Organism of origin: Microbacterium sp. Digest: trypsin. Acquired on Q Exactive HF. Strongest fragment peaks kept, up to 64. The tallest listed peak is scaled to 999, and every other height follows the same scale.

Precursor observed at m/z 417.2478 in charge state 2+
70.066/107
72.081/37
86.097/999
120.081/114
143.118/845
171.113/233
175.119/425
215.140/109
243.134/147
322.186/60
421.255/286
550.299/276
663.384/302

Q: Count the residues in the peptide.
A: 7 residues long.

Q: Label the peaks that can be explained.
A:
Imm-V: 72.081
Imm-L/I: 86.097
Imm-F: 120.081
a2+: 143.118
b2+: 171.113
y1+: 175.119
int(LE-CO): 215.140
int(LE): 243.134
y2+: 322.186
y3+: 421.255
y4+: 550.299
y5+: 663.384

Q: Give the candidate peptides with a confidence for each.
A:
- GLLEVFR (99%)

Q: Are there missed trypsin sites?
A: Count: 0.